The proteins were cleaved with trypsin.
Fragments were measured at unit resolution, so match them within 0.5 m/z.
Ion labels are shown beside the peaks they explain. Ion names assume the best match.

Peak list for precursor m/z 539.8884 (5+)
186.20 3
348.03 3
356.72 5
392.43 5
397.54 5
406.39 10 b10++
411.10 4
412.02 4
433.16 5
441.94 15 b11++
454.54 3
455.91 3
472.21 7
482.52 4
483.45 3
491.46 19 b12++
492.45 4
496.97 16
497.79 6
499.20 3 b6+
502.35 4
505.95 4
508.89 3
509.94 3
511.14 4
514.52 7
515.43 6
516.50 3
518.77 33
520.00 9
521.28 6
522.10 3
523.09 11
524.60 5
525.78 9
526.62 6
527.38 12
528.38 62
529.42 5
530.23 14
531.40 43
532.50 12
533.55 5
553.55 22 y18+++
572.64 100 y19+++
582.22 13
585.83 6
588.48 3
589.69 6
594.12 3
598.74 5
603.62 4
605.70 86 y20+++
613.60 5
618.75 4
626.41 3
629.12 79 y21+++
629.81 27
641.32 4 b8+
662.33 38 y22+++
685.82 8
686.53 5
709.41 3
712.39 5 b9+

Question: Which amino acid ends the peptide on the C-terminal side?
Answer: It is lysine (K).

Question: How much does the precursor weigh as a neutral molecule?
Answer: In daltons, 2694.406, from (m/z − 1.00728) × 5.

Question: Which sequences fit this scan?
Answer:
1) GKQGAGAAAVAVGPSSSKPAAGGQTEAGGKK [98%]

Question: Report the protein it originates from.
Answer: SAM-dependent MTase RsmB/NOP-type domain-containing protein (CHLRE_06g273413v5, A0A2K3DNJ8), residues 808 to 838.

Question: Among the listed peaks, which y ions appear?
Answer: y18, y19, y20, y21 and y22.